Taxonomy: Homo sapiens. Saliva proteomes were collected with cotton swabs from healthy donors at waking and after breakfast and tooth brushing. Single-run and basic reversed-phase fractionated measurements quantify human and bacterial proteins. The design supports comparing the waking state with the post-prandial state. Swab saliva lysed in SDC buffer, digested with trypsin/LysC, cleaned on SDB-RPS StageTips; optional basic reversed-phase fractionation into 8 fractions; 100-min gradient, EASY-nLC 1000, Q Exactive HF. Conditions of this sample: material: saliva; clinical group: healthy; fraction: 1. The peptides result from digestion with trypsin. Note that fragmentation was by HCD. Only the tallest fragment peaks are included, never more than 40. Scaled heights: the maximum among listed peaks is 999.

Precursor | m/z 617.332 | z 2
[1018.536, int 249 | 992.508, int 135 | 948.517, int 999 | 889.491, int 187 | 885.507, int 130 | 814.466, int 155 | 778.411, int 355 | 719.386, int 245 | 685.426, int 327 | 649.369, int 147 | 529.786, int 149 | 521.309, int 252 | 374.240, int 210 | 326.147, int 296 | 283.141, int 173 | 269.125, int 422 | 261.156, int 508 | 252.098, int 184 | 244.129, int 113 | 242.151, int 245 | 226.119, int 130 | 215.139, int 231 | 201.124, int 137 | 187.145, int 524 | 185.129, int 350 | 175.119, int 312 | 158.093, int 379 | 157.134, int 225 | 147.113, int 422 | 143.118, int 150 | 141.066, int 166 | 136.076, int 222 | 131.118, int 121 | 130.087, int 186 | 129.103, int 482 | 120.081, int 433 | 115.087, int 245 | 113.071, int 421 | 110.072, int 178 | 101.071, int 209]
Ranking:
* R[Deamidated]QGLEQFINK, confident, 99%
PTMs: citrullination on R1
Elemental formula: C54H88N16O17
Bond coverage: 7 of 9
Protein: Sorting nexin-12 (SNX12, Q9UMY4)
Position in protein: 120-129
Order not fixed by the main ion series: R1-Q2, G3-L4
Assigned peaks:
  147.113 y1
  261.156 y2
  374.240 y3
  521.309 y4
  649.369 y5
  778.411 y6
  948.517 y8
  129.103 y1-H2O
  130.087 y1-NH3
  244.129 y2-NH3
  529.786 y9-H2O^2
  269.125 b2-NH3
  326.147 b3-NH3
  101.071 imm(Q)
  120.081 imm(F)